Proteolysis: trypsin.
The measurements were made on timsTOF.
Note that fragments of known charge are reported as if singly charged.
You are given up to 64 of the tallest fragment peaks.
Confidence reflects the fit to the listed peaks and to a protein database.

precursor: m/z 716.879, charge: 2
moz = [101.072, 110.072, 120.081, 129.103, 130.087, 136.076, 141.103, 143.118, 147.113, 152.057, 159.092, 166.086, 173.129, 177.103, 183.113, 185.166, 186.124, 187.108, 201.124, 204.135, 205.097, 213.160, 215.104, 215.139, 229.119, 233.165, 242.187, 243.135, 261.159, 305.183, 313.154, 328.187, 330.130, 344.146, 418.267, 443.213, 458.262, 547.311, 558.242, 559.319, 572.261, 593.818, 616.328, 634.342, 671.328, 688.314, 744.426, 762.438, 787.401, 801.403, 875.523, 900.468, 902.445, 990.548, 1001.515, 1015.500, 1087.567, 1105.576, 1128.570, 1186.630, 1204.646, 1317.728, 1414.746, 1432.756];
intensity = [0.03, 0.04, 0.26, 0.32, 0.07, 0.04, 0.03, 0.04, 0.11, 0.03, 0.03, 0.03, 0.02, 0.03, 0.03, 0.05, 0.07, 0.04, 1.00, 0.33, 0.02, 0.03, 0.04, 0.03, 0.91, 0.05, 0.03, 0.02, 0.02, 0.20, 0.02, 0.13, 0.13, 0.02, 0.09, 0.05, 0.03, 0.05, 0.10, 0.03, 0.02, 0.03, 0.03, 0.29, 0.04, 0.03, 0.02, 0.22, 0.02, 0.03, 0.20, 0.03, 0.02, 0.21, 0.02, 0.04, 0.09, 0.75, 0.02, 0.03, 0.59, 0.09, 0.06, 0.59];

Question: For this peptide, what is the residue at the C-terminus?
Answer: Lysine, K.

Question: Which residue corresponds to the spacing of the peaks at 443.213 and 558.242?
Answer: Gap: 115.029 | Match: aspartate (D) | Residue mass: 115.027

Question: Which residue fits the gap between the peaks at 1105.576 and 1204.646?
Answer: Taking the difference yields 99.070, in agreement with valine (V), residue mass 99.068.

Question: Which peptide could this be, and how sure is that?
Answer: DLVDDLKSELTGK, very strong, 99%

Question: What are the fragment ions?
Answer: {"201.124": "a2", "229.119": "b2", "1105.576": "y10", "1432.756": "prec", "1204.646": "y11", "204.135": "y2", "129.103": "y1-H2O", "634.342": "y6", "762.438": "y7", "990.548": "y9", "875.523": "y8", "305.183": "y3", "330.130": "internal-VDD", "328.187": "b3", "147.113": "y1", "558.242": "b5", "1087.567": "y10-H2O", "1317.728": "y12", "418.267": "y4", "186.124": "y2-H2O", "130.087": "y1-NH3", "443.213": "b4", "547.311": "y5", "185.166": "internal-LV-CO", "1015.500": "b9", "671.328": "b6", "187.108": "y2-NH3", "215.104": "internal-VD", "458.262": "internal-LKSE", "215.139": "internal-LT", "616.328": "y6-H2O", "213.160": "internal-LV", "1186.630": "y11-H2O", "242.187": "internal-LK", "593.818": "y11-H2O++", "344.146": "internal-DDL", "243.135": "internal-EL", "744.426": "y7-H2O"}

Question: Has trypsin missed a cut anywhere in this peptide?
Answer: Yes, 1: after K7.

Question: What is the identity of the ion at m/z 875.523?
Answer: Peak at m/z 875.523, assigned y8: the last 8 residues (LKSELTGK), charge 1+.

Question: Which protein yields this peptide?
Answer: Annexin A5 (Anxa5, P48036), residues 62 to 74.

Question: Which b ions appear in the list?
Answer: b2, b3, b4, b5, b6 and b9.